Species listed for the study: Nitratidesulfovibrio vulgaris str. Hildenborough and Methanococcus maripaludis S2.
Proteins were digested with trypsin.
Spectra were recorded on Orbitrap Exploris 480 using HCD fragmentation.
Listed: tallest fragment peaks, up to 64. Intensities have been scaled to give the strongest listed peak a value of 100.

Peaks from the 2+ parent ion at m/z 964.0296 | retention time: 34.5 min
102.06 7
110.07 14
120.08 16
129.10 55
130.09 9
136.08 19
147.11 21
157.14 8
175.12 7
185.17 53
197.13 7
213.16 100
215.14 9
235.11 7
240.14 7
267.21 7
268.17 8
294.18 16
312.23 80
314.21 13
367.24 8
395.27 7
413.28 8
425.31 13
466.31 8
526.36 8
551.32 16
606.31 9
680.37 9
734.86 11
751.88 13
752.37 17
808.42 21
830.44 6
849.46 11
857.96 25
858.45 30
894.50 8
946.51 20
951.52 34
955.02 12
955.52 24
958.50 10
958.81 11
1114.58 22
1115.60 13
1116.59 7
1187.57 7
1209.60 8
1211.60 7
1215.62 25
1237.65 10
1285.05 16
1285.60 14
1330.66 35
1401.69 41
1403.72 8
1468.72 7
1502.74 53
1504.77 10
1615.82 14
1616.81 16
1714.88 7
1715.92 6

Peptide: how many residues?
Residues: 17.

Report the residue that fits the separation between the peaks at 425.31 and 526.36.
Difference 101.05, in line with threonine (T) (residue mass 101.05).

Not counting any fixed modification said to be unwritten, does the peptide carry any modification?
No.

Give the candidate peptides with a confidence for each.
LVVLTADTYGTLEKEFK (very strong)

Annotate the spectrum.
y1 (147.11); y2 (294.18); y4 (551.32); y5 (680.37); y7 (894.50); y8 (951.52); y9 (1114.58); y10 (1215.62); y11 (1330.66); y12 (1401.69); y13 (1502.74); y13²⁺ (751.88); y14 (1615.82); y14²⁺ (808.42); y15 (1714.88); y15²⁺ (857.96); b2 (213.16); b3 (312.23); b4 (425.31); b5 (526.36); y1-H2O (129.10); y1-NH3 (130.09); b11-H2O (1116.59); a2 (185.17); precursor-H2O²⁺ (955.02); precursor-NH3²⁺ (955.52); internal LT-H2O (197.13); internal LT (215.14); internal VLT (314.21); internal VVLT (413.28); E immonium (102.06); F immonium (120.08); Y immonium (136.08); y15²⁺ isotope (858.45)

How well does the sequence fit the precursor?
That is an error of +5.0 ppm, since the calculated m/z is 964.0248.

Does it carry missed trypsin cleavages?
Yes, 1; the enzyme did not cut after K14.

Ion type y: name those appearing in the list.
y1, y2, y4, y5, y7, y8, y9, y10, y11, y12, y13, y14 and y15.

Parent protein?
Putative HAD family hydrolase, a (MMP1231, Q6LXW5, Methanococcus maripaludis), residues 31 to 47.